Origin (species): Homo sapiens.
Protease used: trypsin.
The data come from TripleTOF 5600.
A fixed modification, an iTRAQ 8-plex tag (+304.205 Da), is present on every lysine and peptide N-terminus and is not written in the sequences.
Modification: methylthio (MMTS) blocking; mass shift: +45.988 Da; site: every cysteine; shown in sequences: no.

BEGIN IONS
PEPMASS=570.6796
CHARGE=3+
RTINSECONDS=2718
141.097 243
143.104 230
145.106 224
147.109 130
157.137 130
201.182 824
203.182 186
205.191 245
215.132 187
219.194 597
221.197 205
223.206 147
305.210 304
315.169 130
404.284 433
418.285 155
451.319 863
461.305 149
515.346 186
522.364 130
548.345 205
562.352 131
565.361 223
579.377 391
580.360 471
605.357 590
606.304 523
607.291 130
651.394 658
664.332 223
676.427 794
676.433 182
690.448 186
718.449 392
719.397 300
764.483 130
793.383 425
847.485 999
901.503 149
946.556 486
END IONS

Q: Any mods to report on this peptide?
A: None.

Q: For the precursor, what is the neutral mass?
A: Result 1709.017 Da; calc: (m/z − 1.00728) × 3.

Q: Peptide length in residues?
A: It contains 11 residues.

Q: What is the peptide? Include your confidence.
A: VSGGLEVLAEK [secure]

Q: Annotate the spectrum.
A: 451.319 y1 | 580.360 y2 | 651.394 y3 | 764.483 y4 | 404.284 b1 | 548.345 b3 | 605.357 b4 | 718.449 b5 | 847.485 b6 | 946.556 b7 | 562.352 y2-H2O | 690.448 a5 | 315.169 int SGGL

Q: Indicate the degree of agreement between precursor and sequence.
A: Theory gives m/z 570.6801; the error is then -0.9 ppm.

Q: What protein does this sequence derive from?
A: Acidic leucine-rich nuclear phosphoprotein 32 family member A (ANP32A, P39687), residues 76 to 86; it is shared, with other genes numbering 1.

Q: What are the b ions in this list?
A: b1, b3, b4, b5, b6 and b7.

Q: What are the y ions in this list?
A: y1, y2, y3 and y4.